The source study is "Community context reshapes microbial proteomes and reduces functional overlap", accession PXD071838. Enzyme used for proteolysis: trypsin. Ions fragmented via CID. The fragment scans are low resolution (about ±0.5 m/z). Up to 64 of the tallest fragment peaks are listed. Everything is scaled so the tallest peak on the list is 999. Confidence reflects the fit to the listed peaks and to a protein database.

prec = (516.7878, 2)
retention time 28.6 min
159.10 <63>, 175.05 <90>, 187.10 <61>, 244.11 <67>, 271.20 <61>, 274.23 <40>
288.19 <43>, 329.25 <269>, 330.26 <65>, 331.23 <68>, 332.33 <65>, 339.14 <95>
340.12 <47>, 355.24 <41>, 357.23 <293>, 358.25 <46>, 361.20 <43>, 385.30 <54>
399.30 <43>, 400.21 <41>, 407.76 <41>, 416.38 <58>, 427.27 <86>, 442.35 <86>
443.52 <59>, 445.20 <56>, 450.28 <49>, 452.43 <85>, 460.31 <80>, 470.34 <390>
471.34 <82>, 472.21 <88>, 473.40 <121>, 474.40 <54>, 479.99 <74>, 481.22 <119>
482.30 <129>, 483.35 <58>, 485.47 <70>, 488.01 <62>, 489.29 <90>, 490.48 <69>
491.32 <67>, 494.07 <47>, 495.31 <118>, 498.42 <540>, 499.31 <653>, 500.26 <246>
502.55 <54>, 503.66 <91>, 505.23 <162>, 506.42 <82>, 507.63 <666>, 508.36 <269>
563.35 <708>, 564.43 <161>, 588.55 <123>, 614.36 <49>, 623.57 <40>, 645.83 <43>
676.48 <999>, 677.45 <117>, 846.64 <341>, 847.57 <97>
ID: SVGIIGSSGAGK
Assignment confidence: almost certain, 99%
Mods: none; Calculated mass: 1031.5611 Da; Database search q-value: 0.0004; Organism: Butyrivibrio fibrisolvens; Measured neutral mass: 1031.561 Da
Peak assignments:
| m/z | ion |
|---|---|
| 676.48 | y8 |
| 563.35 | y7 |
| 507.63 | p-18^2+ |
| 470.34 | b5 |
| 846.64 | y10 |
| 357.23 | b4 |
| 329.25 | a4 |
| 564.43 | y7 isotope |
| 473.40 | y11^2+ |
| 677.45 | y8 isotope |
| 847.57 | y10 isotope |
| 339.14 | b4-18 or y8^2+ |
| 489.29 | y6-17 |
| 442.35 | a5 |
| 452.43 | b5-18 |
| 471.34 | b5 isotope |
| 244.11 | b3 |
| 159.10 | a2 |
| 614.36 | b7 |
| 358.25 | b4 isotope |